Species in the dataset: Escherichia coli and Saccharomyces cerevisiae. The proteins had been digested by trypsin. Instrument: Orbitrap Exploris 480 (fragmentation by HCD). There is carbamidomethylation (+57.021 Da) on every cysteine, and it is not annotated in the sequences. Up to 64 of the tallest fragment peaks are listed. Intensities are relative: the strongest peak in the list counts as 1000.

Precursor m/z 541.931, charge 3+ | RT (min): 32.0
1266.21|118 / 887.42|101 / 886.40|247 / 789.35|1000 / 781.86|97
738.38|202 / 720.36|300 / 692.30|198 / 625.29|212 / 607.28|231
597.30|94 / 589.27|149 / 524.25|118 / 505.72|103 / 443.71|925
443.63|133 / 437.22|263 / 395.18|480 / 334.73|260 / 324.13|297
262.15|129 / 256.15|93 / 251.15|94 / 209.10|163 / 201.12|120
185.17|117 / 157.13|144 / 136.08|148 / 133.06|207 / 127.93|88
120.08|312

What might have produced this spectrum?
* AHDISTLPPWDESR: 99%

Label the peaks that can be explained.
internal-IS 201.12; b2 209.10; y2 262.15; b3 324.13; y6++ 395.18; b4 437.22; y7++ 443.71; b5 524.25; a6 597.30; b6-H2O 607.28; b6 625.29; y5 692.30; b7-H2O 720.36; b7 738.38; y6 789.35; y7 886.40

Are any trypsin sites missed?
It has none.